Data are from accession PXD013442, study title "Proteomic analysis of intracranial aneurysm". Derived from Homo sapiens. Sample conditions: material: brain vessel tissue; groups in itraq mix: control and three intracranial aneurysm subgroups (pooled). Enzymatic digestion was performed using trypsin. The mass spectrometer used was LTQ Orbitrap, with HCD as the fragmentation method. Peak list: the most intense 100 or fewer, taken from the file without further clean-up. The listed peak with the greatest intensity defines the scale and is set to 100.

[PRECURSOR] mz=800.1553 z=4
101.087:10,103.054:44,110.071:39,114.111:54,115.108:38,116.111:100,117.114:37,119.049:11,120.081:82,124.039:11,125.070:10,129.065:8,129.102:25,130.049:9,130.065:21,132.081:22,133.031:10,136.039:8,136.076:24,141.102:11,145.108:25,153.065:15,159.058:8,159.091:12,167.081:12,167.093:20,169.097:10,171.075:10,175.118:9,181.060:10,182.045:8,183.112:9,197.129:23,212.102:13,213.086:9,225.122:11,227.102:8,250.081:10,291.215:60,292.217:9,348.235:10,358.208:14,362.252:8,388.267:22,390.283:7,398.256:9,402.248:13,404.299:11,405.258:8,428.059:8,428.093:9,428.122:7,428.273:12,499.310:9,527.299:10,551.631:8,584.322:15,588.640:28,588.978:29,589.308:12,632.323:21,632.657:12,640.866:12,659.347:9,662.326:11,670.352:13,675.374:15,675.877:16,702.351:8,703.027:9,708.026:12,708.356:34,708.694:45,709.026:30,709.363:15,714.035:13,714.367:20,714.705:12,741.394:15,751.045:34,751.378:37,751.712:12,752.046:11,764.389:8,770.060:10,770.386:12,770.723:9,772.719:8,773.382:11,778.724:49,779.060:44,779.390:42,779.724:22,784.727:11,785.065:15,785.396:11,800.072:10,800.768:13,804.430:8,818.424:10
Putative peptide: [+144.1021]-VAHAK[+144.1021]EENLSMHQMLDQTLLELNNM 95%
Mods: an iTRAQ 4-plex tag on the N-terminus and an iTRAQ 4-plex tag on K5
Chemical formula: C130[13C]6H225N37[15N]2O43S3
Mass error: -0.1 ppm
Intensity explained: 41%
Backbone bonds with an ion: 10 of 24
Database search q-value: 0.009
Assignments:
- b5^2, 398.256
- b7^2, 527.299
- b8^2, 584.322
- b9^2, 640.866
- b12^2, 818.424
- b13^3, 588.640
- b14^3, 632.323
- b16^3, 708.356
- b17^3, 751.045
- b18^3, 784.727
- b10-H2O^2, 675.374
- b10-NH3^2, 675.877
- b11-NH3^2, 741.394
- Imm-H, 110.071
- cleaved tag, 145.108
- tag reporter, 114.111
- tag reporter, 115.108
- tag reporter, 116.111
- tag reporter, 117.114
- b13^3 isotope, 588.978
- b13^3 2nd isotope, 589.308
- b14^3 isotope, 632.657
- b16^3 isotope, 708.694
- b16^3 2nd isotope, 709.026
- b16^3 3rd isotope, 709.363
- b17^3 isotope, 751.378
- b17^3 2nd isotope, 751.712
- b17^3 3rd isotope, 752.046
- b18^3 isotope, 785.065
- b18^3 2nd isotope, 785.396